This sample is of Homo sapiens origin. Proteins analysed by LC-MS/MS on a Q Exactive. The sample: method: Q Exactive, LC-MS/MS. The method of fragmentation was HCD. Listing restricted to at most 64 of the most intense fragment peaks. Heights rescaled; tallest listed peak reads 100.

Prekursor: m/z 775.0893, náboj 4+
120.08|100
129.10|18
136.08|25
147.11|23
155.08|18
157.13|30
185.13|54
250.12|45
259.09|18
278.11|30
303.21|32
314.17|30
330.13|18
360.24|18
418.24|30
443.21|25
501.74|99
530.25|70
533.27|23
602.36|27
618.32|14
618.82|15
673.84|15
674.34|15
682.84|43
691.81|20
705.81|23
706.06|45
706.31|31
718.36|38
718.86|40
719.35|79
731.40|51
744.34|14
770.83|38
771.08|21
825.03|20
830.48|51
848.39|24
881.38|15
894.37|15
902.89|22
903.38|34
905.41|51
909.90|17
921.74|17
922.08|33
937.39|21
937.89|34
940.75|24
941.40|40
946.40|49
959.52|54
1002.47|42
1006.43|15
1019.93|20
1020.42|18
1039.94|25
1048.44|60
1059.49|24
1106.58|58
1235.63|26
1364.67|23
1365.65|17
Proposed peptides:
1) NYGPGHGYDGEERAVSDSFGPGEWDDRK: 90%
PTMs: none | Theoretical neutral mass: 3096.3234 Da | Precursor mass error: +1.5 ppm | Share of listed intensity explained: 58% | Bonds covered: 13 of 27 | Protein: Protein lifeguard 3 (TMBIM1, Q969X1) | Observed mass: 3096.328 Da | Order not fixed by the main ion series: N1-Y2, P4-D17
Peak identities: imm F 120.08, y1-H2O 129.10, imm Y 136.08, y1 147.11, int. GP 155.08, a2 250.12, int. EE 259.09, b2 278.11, y2 303.21, y3 418.24, y8++ 501.74, y9++ 530.25, y4 533.27, y26++++ 705.81, y26++++ iso1 706.06, y26++++ iso2 706.31, y5 719.35, parent-NH3++++ 770.83, parent-NH3++++ iso1 771.08, y6 848.39, b17-NH3++ 894.37, b17++ 902.89, y7 905.41, y25+++ 921.74, y25+++ iso1 922.08, b18-H2O++ 937.39, b18-NH3++ 937.89, y26+++ 940.75, b18++ 946.40, y8 1002.47, b19++ 1019.93, b20++ 1048.44, y9 1059.49
Another precursor seems to contribute: IAEEFEVELERGK (2+), giving b2 185.13, b3 314.17, y3 360.24, b4 443.21, y5 602.36, y6 731.40, y7 830.48, y8 959.52, y9 1106.58, y10 1235.63, y11 1364.67